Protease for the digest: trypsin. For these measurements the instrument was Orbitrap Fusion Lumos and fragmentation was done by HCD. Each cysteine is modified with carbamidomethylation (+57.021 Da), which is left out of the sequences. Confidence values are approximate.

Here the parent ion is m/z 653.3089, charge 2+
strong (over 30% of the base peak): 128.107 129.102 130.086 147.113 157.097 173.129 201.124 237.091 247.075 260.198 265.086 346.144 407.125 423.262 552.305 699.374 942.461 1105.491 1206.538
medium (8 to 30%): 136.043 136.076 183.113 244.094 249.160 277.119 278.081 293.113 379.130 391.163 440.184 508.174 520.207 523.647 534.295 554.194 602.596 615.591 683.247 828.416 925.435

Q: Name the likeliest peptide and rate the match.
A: VTM[Dioxidation]NEFEYLK (strong)

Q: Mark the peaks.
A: 129.102 [y1-H2O], 130.086 [y1-NH3], 136.076 [immonium Y], 147.113 [y1], 173.129 [a2], 183.113 [b2-H2O], 201.124 [b2], 237.091 [int TM[Dioxidation]-CO], 244.094 [int NE], 247.075 [int TM[Dioxidation]-H2O], 260.198 [y2], 265.086 [int TM[Dioxidation]], 277.119 [int EF], 278.081 [int M[Dioxidation]N], 293.113 [int EY], 346.144 [b3-H2O], 379.130 [int TM[Dioxidation]N], 391.163 [int NEF], 407.125 [int M[Dioxidation]NE], 423.262 [y3], 440.184 [int FEY], 508.174 [int TM[Dioxidation]NE], 520.207 [int NEFE], 534.295 [y4-H2O], 552.305 [y4], 554.194 [int M[Dioxidation]NEF], 699.374 [y5], 828.416 [y6], 925.435 [y7-NH3], 942.461 [y7], 1105.491 [y8], 1206.538 [y9]

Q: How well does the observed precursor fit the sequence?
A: Theory gives m/z 653.3052; the error is then +5.7 ppm.

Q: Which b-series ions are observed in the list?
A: b2.